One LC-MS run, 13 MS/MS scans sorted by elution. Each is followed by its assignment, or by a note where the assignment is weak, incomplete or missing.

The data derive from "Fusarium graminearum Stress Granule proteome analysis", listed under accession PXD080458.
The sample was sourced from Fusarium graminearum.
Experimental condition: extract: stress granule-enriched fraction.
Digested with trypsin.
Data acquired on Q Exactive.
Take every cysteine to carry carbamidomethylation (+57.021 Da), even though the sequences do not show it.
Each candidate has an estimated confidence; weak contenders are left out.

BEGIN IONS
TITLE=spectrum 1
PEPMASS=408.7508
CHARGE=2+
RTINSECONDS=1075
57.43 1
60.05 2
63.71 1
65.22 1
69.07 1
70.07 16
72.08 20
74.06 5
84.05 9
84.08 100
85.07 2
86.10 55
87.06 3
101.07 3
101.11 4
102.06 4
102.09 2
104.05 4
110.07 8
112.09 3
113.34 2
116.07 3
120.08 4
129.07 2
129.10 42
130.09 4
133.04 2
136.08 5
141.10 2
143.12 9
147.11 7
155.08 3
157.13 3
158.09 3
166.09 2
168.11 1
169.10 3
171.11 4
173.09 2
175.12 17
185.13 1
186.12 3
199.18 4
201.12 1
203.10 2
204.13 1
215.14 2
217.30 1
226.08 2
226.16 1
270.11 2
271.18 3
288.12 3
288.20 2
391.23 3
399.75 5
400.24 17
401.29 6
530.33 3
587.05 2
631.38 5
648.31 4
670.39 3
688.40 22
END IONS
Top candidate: KGTELLR (confidence 99%)
Elemental formula: C35H65N11O11
Calculated mass: 815.4865 Da
Matched intensity: 60%
Cleavages seen: 6 of 6
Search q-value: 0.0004
Organism: Gibberella zeae
Assigned peaks:
| m/z | ion |
|---|---|
| 84.08 | imm(K-17) |
| 86.10 | imm(L/I) |
| 688.40 | y6 |
| 175.12 | y1 |
| 400.24 | precursor-17^2+ |
| 84.05 | imm(E-18) |
| 401.29 | y3 |
| 631.38 | y5 |
| 399.75 | precursor-18^2+ |
| 74.06 | imm(T) |
| 101.11 | a1 |
| 102.06 | imm(E) |
| 158.09 | y1-17 |
| 186.12 | b2 |
| 271.18 | y2-17 |
| 169.10 | b2-17 |
| 670.39 | y6-18 |
| 530.33 | y4 |
| 112.09 | imm(R-17) |
| 288.12 | int. GTE |
| 288.20 | y2 |
| 270.11 | int. GTE-18 |
| 168.11 | b2-18 |

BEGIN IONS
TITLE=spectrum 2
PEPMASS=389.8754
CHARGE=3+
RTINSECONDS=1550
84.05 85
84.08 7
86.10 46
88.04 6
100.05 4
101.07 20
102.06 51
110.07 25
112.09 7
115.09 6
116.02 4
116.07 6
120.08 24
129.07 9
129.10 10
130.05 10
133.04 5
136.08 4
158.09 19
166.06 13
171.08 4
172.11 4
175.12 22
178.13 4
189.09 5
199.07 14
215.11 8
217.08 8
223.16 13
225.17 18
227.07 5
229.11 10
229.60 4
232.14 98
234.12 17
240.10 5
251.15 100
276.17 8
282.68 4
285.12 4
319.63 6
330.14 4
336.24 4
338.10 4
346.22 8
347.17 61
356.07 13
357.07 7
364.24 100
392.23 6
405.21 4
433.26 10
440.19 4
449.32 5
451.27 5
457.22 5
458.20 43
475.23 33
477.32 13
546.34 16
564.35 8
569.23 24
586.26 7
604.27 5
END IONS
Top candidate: LHLISEQDGR (confidence 99%)
Elemental formula: C49H82N16O17
Calculated mass: 1166.6044 Da
Matched intensity: 78%
Cleavages seen: 8 of 9
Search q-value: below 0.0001
Organism: Gibberella zeae
Assigned peaks:
| m/z | ion |
|---|---|
| 251.15 | b2 |
| 364.24 | b3 |
| 232.14 | y2 |
| 84.05 | imm(E-18) |
| 347.17 | y3 |
| 102.06 | imm(E) |
| 86.10 | imm(L/I) |
| 458.20 | y4-17 |
| 475.23 | y4 |
| 110.07 | imm(H) |
| 175.12 | y1 |
| 101.07 | imm(Q) |
| 158.09 | y1-17 |
| 546.34 | b5-18 |
| 199.07 | int. SE-18 |
| 223.16 | a2 |
| 477.32 | b4 |
| 229.11 | y4-18^2+ |
| 217.08 | int. SE |
| 564.35 | b5 |
| 346.22 | b3-18 |
| 215.11 | y2-17 |
| 112.09 | imm(R-17) |
| 586.26 | y5-18 |
| 88.04 | imm(D) |
| 449.32 | a4 |
| 457.22 | y4-18 |
| 604.27 | y5 |
| 189.09 | int. SE-28 |
| 451.27 | int. HLIS |
| 330.14 | y3-17 |
| 336.24 | a3 |
| 229.60 | y4-17^2+ |
| 282.68 | b5^2+ |

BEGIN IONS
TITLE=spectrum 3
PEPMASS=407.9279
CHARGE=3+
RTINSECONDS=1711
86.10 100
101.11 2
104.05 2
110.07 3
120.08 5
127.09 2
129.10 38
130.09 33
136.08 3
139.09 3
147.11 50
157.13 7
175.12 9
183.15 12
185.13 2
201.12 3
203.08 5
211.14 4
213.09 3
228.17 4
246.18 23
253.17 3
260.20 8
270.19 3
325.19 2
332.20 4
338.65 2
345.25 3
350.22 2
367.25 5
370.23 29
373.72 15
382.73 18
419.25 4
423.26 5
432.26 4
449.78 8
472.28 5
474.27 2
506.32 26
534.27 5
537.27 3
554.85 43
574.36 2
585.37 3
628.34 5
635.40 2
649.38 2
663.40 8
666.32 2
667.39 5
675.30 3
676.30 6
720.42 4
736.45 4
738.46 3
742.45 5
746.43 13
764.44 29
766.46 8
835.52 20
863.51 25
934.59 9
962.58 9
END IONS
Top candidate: LPIRPAGATVVK (confidence 99%)
Elemental formula: C56H100N16O14
Calculated mass: 1220.7605 Da
Matched intensity: 58%
Cleavages seen: 8 of 11
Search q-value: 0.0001
Assigned peaks:
| m/z | ion |
|---|---|
| 86.10 | imm(L/I) |
| 147.11 | y1 |
| 554.85 | y11^2+ |
| 129.10 | y1-18 |
| 130.09 | y1-17 |
| 370.23 | y11^3+ |
| 506.32 | y10^2+ |
| 246.18 | y2 |
| 183.15 | a2 |
| 449.78 | y9^2+ |
| 742.45 | y8 |
| 367.25 | int. PIR |
| 211.14 | b2 |
| 228.17 | y2-18 |
| 345.25 | y3 |
| 270.19 | int. IR |
| 201.12 | int. TV |
| 574.36 | y6 |
| 101.11 | imm(K) |

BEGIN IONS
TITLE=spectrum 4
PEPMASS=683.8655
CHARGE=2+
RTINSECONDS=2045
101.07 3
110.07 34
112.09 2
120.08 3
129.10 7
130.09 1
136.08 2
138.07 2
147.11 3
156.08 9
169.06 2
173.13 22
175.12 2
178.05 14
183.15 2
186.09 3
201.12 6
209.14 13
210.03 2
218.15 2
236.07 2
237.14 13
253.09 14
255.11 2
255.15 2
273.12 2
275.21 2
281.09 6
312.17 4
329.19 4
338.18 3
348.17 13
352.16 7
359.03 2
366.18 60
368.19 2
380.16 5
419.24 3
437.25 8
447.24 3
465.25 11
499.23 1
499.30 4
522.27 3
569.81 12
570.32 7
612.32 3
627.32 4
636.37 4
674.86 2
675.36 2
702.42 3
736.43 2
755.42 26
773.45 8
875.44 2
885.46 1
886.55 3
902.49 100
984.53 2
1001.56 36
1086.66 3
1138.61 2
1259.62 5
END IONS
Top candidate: IDHVFANAGLGPR (confidence 99%)
Elemental formula: C61H95N19O17
Calculated mass: 1365.7153 Da
Matched intensity: 75%
Cleavages seen: 8 of 12
Assigned peaks:
| m/z | ion |
|---|---|
| 902.49 | y9 |
| 366.18 | b3 |
| 1001.56 | y10 |
| 110.07 | imm(H) |
| 755.42 | y8 |
| 253.09 | int. DH |
| 237.14 | int. HV |
| 209.14 | int. HV-28 |
| 348.17 | b3-18 |
| 569.81 | y11^2+ |
| 465.25 | b4 |
| 437.25 | a4 |
| 352.16 | int. DHV |
| 201.12 | a2 |
| 312.17 | y3-17 |
| 627.32 | y12^2+ |
| 499.30 | y5 |
| 329.19 | y3 |
| 447.24 | b4-18 |
| 612.32 | b5 |
| 186.09 | int. AN |
| 120.08 | imm(F) |
| 338.18 | a3 |
| 675.36 | precursor-18^2+ isotope |
| 1138.61 | y11 |
| 255.15 | y2-17 |
| 175.12 | y1 |
| 674.86 | precursor-18^2+ |
| 984.53 | y10-17 |
| 112.09 | imm(R-17) |
| 885.46 | y9-17 |
| 499.23 | int. DHVF |

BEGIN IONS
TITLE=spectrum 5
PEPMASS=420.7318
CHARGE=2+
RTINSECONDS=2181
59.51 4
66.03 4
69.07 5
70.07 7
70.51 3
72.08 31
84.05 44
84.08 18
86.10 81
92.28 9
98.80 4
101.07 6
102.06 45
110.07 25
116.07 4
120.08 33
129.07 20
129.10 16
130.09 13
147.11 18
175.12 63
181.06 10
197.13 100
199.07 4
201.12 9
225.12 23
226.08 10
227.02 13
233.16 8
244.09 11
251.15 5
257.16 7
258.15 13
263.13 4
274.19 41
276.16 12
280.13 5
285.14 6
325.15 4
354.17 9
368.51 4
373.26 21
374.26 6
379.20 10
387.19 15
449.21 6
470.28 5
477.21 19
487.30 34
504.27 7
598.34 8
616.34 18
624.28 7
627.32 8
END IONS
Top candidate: (-17.03)-QIENVVR (confidence 99%)
Elemental formula: C36H61N11O12
Calculated mass: 839.4501 Da
Matched intensity: 61%
Cleavages seen: 5 of 6
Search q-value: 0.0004
Organism: Gibberella zeae
Assigned peaks:
| m/z | ion |
|---|---|
| 197.13 | a2 |
| 86.10 | imm(L/I) |
| 175.12 | y1 |
| 102.06 | imm(E) |
| 84.05 | a1 |
| 274.19 | y2 |
| 487.30 | y4 |
| 72.08 | imm(V) |
| 225.12 | b2 |
| 373.26 | y3 |
| 616.34 | y5 |
| 244.09 | int. EN |
| 226.08 | int. EN-18 |
| 354.17 | b3 |
| 598.34 | y5-18 |
| 257.16 | y2-17 |
| 101.07 | imm(Q) |
| 470.28 | y4-17 |

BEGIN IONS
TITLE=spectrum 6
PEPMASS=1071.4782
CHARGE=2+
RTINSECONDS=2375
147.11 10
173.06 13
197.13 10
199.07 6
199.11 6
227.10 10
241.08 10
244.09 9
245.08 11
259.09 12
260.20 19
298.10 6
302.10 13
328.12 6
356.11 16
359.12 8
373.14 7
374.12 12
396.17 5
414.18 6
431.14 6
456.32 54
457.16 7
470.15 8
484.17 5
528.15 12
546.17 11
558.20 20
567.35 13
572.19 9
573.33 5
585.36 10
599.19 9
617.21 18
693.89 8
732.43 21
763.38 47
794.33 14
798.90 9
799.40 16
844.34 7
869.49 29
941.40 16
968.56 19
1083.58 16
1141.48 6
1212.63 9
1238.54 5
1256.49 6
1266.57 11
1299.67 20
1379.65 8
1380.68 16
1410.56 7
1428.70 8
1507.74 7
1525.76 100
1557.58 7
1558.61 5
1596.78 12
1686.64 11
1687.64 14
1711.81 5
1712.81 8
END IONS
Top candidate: GDEEDAPESEDVHFEPVIK (confidence 99%)
Elemental formula: C92H136N22O37
Calculated mass: 2140.9437 Da
Matched intensity: 78%
Cleavages seen: 16 of 18
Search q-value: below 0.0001
Organism: Gibberella zeae
Assigned peaks:
| m/z | ion |
|---|---|
| 1525.76 | y13 |
| 456.32 | y4 |
| 763.38 | y13^2+ |
| 869.49 | y7 |
| 732.43 | y6 |
| 1299.67 | y11 |
| 558.20 | int. PESED |
| 260.20 | y2 |
| 968.56 | y8 |
| 617.21 | b6 |
| 1083.58 | y9 |
| 356.11 | int. DEE-18 |
| 799.40 | y14^2+ isotope |
| 1687.64 | b15 isotope |
| 173.06 | b2 |
| 567.35 | y5-18 |
| 302.10 | b3 |
| 259.09 | int. EE |
| 528.15 | b5-18 |
| 1596.78 | y14 |
| 374.12 | int. DEE |
| 1686.64 | b15 |
| 245.08 | int. DE |
| 546.17 | b5 |
| 197.13 | int. PV |
| 147.11 | y1 |
| 227.10 | int. PE |
| 585.36 | y5 |
| 241.08 | int. EE-18 |
| 798.90 | y14^2+ |
| 599.19 | b6-18 |
| 1212.63 | y10 |
| 1712.81 | y15 isotope |
| 1428.70 | y12 |
| 1507.74 | y13-18 |
| 1557.58 | b14 |
| 431.14 | b4 |
| 199.11 | int. PE-28 |
| 414.18 | int. HFE |
| 396.17 | int. HFE-18 |
| 1711.81 | y15 |

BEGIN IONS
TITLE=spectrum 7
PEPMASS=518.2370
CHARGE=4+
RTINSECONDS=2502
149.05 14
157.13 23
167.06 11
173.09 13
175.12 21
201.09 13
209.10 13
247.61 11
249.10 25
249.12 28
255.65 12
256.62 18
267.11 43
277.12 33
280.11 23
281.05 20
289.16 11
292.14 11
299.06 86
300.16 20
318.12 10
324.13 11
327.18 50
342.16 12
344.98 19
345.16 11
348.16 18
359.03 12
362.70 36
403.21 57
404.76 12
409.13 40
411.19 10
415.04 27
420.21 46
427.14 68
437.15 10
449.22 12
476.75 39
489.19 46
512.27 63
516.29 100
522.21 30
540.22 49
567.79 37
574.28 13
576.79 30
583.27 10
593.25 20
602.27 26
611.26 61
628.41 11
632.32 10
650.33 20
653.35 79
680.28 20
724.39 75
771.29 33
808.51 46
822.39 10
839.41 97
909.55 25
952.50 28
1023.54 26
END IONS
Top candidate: EHCLACFEALDAHLNNR (confidence 99%)
Elemental formula: C86H132N28O28S2
Calculated mass: 2068.9207 Da
Matched intensity: 71%
Cleavages seen: 15 of 16
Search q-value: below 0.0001
Organism: Gibberella zeae
Assigned peaks:
| m/z | ion |
|---|---|
| 516.29 | y4 |
| 839.41 | y7 |
| 653.35 | y5 |
| 724.39 | y6 |
| 427.14 | b3 |
| 512.27 | y9^2+ |
| 611.26 | b5 |
| 403.21 | y3 |
| 327.18 | y5^2+ |
| 540.22 | b4 |
| 420.21 | y7^2+ |
| 267.11 | b2 |
| 409.13 | b3-18 |
| 476.75 | y8^2+ |
| 567.79 | y10-18^2+ |
| 362.70 | y6^2+ |
| 277.12 | int. FE |
| 771.29 | b6 |
| 576.79 | y10^2+ |
| 522.21 | b4-18 |
| 952.50 | y8 |
| 249.12 | int. FE-28 |
| 1023.54 | y9 |
| 249.10 | b2-18 |
| 175.12 | y1 |
| 300.16 | int. ALD |
| 593.25 | b5-18 |
| 650.33 | y11^2+ |
| 348.16 | int. FEA |
| 201.09 | int. EA |
| 173.09 | int. EA-28 |
| 209.10 | int. AH |
| 289.16 | y2 |
| 324.13 | int. DAH |
| 437.15 | int. CFE |
| 583.27 | a5 |

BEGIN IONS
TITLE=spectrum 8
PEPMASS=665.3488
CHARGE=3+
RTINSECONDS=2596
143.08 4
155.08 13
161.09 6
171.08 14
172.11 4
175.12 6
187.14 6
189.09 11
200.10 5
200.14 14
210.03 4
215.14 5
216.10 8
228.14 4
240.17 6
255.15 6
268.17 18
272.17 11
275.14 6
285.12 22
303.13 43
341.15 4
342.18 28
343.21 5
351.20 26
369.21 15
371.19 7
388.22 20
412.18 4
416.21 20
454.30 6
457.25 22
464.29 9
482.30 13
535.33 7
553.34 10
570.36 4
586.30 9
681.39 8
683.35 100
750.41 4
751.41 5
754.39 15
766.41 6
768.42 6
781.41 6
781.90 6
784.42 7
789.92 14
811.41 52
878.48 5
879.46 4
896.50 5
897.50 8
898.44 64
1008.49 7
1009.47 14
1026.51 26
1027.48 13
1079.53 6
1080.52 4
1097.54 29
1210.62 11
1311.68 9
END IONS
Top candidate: STNIPGLTLAQSGAPENAPR (confidence 99%)
Elemental formula: C84H140N26O30
Calculated mass: 1993.0229 Da
Matched intensity: 85%
Cleavages seen: 15 of 19
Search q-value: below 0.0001
Assigned peaks:
| m/z | ion |
|---|---|
| 683.35 | y6 |
| 898.44 | y9 |
| 811.41 | y8 |
| 303.13 | b3 |
| 1097.54 | y11 |
| 342.18 | y6^2+ |
| 1026.51 | y10 |
| 457.25 | y4 |
| 285.12 | b3-18 |
| 416.21 | b4 |
| 388.22 | a4 |
| 268.17 | int. IPG |
| 369.21 | int. PGLT |
| 754.39 | y7 |
| 171.08 | b2-18 |
| 200.14 | int. NI-28 |
| 789.92 | y16^2+ |
| 1009.47 | y10-17 |
| 155.08 | int. PG |
| 482.30 | int. PGLTL |
| 189.09 | b2 |
| 272.17 | y2 |
| 1210.62 | y12 |
| 553.34 | int. PGLTLA |
| 1311.68 | b14 |
| 586.30 | y5 |
| 897.50 | b9 |
| 216.10 | int. TN |
| 784.42 | b8 |
| 1008.49 | y10-18 |
| 187.14 | int. LT-28 |
| 255.15 | y2-17 |
| 275.14 | a3 |
| 781.41 | y16-17^2+ |
| 1079.53 | y11-18 |
| 175.12 | y1 |
| 161.09 | a2 |
| 766.41 | b8-18 |
| 343.21 | y3 |
| 215.14 | int. LT |
| 200.10 | int. AQ |
| 1080.52 | y11-17 |
| 228.14 | int. NI |
| 412.18 | int. APEN |
| 341.15 | int. PEN |
| 172.11 | y3^2+ |

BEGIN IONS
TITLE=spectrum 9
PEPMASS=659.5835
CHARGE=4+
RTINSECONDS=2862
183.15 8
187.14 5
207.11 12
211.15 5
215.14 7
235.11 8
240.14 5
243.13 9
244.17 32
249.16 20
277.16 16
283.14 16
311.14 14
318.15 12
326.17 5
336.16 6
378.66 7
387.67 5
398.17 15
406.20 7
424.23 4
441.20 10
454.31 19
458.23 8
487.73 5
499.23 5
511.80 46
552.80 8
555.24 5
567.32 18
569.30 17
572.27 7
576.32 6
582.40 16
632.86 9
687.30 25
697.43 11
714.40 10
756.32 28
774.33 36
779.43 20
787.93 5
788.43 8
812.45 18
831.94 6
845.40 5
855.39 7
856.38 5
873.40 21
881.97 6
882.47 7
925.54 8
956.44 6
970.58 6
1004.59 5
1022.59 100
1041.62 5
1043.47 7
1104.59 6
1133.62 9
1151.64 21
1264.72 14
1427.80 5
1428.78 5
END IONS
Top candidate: KEAENDSVTSFYLEPLDDKPLPK (confidence 99%)
Elemental formula: C118H183N27O41
Calculated mass: 2634.3065 Da
Matched intensity: 91%
Cleavages seen: 17 of 22
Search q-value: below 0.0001
Organism: Gibberella zeae
Assigned peaks:
| m/z | ion |
|---|---|
| 1022.59 | y9 |
| 511.80 | y9^2+ |
| 774.33 | b7 |
| 244.17 | y2 |
| 756.32 | b7-18 |
| 687.30 | b6 |
| 873.40 | b8 |
| 1151.64 | y10 |
| 249.16 | int. YL-28 |
| 454.31 | y4 |
| 567.32 | y10-18^2+ |
| 812.45 | y7 |
| 569.30 | int. PLDDK |
| 277.16 | int. YL |
| 582.40 | y5 |
| 283.14 | int. FY-28 |
| 398.17 | int. SFY |
| 1264.72 | y11 |
| 311.14 | int. FY |
| 207.11 | int. SF-28 |
| 318.15 | int. TSF-18 |
| 697.43 | y6 |
| 714.40 | y12^2+ |
| 441.20 | b4-17 |
| 632.86 | y11^2+ |
| 243.13 | int. LE |
| 1133.62 | y10-18 |
| 183.15 | int. PL-28 |
| 235.11 | int. SF |
| 788.43 | y13^2+ isotope |
| 925.54 | y8 |
| 458.23 | b4 |
| 378.66 | b7-18^2+ |
| 572.27 | b5 |
| 1043.47 | b10-18 |
| 215.14 | int. LE-28 |
| 882.47 | y15^2+ isotope |
| 406.20 | int. YLE |
| 855.39 | b8-18 |
| 336.16 | int. TSF |
| 956.44 | b9-18 |
| 881.97 | y15^2+ |
| 576.32 | y10^2+ |
| 487.73 | b9^2+ |
| 326.17 | int. PLD |
| 555.24 | b5-17 |
| 387.67 | b7^2+ |
| 211.15 | int. PL |
| 787.93 | y13^2+ |
| 845.40 | a8 |
| 1004.59 | y9-18 |
| 240.14 | b2-18 |
| 424.23 | int. FYL |

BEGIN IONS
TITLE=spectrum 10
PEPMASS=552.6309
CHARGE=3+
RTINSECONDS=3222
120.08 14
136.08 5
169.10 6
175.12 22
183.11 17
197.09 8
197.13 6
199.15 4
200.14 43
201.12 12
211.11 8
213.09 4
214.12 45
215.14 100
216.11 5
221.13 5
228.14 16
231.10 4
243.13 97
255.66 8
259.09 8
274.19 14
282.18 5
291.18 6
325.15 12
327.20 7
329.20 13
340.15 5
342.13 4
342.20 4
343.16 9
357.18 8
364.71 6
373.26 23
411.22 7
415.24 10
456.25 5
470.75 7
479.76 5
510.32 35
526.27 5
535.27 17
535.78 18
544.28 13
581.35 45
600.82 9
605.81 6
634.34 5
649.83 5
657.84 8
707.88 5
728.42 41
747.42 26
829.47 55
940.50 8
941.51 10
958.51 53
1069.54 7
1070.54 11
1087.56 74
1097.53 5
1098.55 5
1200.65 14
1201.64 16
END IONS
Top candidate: LEVNIEETFAHVVR (confidence 99%)
Elemental formula: C74H118N20O23
Calculated mass: 1654.8679 Da
Matched intensity: 82%
Cleavages seen: 12 of 13
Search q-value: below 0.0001
Organism: Gibberella zeae
Assigned peaks:
| m/z | ion |
|---|---|
| 215.14 | a2 |
| 243.13 | b2 |
| 1087.56 | y9 |
| 829.47 | y7 |
| 958.51 | y8 |
| 581.35 | y5 |
| 214.12 | int. VN |
| 200.14 | int. NI-28 |
| 728.42 | y6 |
| 510.32 | y4 |
| 373.26 | y3 |
| 175.12 | y1 |
| 535.78 | y9-18^2+ isotope |
| 535.27 | y9-18^2+ |
| 228.14 | int. NI |
| 274.19 | y2 |
| 1200.65 | y10 |
| 120.08 | imm(F) |
| 544.28 | y9^2+ |
| 325.15 | int. EVN-18 |
| 941.51 | y8-18 isotope |
| 415.24 | y7^2+ |
| 343.16 | int. EVN |
| 600.82 | y10^2+ |
| 940.50 | y8-18 |
| 255.66 | y4^2+ |
| 259.09 | int. EE |
| 357.18 | int. NIE |
| 657.84 | y11^2+ |
| 1069.54 | y9-18 |
| 327.20 | int. VNI |
| 470.75 | y8-18^2+ |
| 291.18 | y5^2+ |
| 364.71 | y6^2+ |
| 456.25 | b4 |
| 479.76 | y8^2+ |
| 231.10 | int. ET |
| 213.09 | int. ET-18 |
| 199.15 | int. VV |
| 342.20 | b3 |

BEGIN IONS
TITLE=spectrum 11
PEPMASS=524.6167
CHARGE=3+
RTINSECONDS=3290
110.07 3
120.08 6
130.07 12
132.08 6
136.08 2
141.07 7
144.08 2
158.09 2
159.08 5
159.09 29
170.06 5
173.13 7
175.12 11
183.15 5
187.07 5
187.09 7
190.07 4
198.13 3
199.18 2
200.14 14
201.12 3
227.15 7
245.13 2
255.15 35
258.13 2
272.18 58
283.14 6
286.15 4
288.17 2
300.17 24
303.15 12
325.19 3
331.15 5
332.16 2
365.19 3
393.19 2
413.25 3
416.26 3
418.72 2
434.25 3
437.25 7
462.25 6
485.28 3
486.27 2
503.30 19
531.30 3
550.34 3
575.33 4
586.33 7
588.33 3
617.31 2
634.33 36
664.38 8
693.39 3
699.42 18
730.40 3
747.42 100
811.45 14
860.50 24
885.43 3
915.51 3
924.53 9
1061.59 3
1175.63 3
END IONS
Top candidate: ADPINHLFNLYVR (confidence 90%)
Elemental formula: C73H110N20O19
Calculated mass: 1570.8256 Da
Matched intensity: 15%
Cleavages seen: 9 of 12
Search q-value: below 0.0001
Organism: Gibberella zeae
Assigned peaks:
| m/z | ion |
|---|---|
| 811.45 | y6 |
| 175.12 | y1 |
| 924.53 | y7 |
| 664.38 | y5 |
| 437.25 | y3 |
| 120.08 | imm(F) |
| 159.08 | a2 |
| 187.07 | b2 |
| 550.34 | y4 |
| 588.33 | y9^2+ |
| 693.39 | y11^2+ |
| 1175.63 | y9 |
| 531.30 | y8^2+ |
| 1061.59 | y8 |
| 110.07 | imm(H) |
| 136.08 | imm(Y) |
| 158.09 | y1-17 |
Likely interfering peptide: WLLMSLQR, charge 2, m/z 523.79; its peaks: b2 300.17, b3 413.25, y3 416.26, y4 503.30, y5 634.33, y6 747.42, y7 860.50

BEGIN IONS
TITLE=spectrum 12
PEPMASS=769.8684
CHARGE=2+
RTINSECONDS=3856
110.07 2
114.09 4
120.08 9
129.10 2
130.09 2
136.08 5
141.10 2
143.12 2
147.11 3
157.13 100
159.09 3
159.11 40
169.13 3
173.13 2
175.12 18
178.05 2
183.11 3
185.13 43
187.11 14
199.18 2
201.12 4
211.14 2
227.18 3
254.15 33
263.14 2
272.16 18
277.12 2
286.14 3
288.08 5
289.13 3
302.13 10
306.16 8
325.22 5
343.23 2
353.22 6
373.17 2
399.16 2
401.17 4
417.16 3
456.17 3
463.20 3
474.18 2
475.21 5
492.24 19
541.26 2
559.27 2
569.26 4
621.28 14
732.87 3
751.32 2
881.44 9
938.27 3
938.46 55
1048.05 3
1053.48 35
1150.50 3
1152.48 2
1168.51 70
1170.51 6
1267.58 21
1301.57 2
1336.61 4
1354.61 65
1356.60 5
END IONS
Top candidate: AISVDDGIFEWMR (confidence 99%)
Elemental formula: C69H103N17O21S
Calculated mass: 1537.7235 Da
Matched intensity: 88%
Cleavages seen: 10 of 12
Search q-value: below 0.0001
Organism: Gibberella zeae
Assigned peaks:
| m/z | ion |
|---|---|
| 157.13 | a2 |
| 1168.51 | y9 |
| 1354.61 | y11 |
| 938.46 | y7 |
| 185.13 | b2 |
| 159.11 | int. SV-28 |
| 1053.48 | y8 |
| 254.15 | b3-18 |
| 1267.58 | y10 |
| 492.24 | y3 |
| 272.16 | b3 |
| 175.12 | y1 |
| 187.11 | int. SV |
| 621.28 | y4 |
| 302.13 | int. SVD |
| 881.44 | y6 |
| 120.08 | imm(F) |
| 306.16 | y2 |
| 353.22 | b4-18 |
| 288.08 | int. DDG |
| 475.21 | y3-17 |
| 401.17 | int. DDGI |
| 1336.61 | y11-18 |
| 201.12 | int. IS |
| 159.09 | imm(W) |
| 1150.50 | y9-18 |
| 183.11 | int. IS-18 |
| 289.13 | y2-17 |
| 417.16 | int. SVDD |
| 463.20 | int. FEW |
| 286.14 | int. DGI |
| 277.12 | int. FE |
| 751.32 | y5-17 |
| 173.13 | int. IS-28 |

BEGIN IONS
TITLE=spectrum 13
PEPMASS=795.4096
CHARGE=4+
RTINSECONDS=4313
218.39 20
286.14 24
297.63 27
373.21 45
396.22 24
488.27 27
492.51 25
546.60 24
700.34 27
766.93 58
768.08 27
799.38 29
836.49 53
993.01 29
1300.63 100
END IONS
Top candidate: ASQMGIPNLAVLGELDGLVNAQQLEEHGFK (confidence 60%)
Assigned peaks:
| m/z | ion |
|---|---|
| 1300.63 | y11 |
| 799.38 | b8 |
| 700.34 | y12^2+ |
| 488.27 | y4 |
| 396.22 | int. PNLA |
| 286.14 | int. LDG |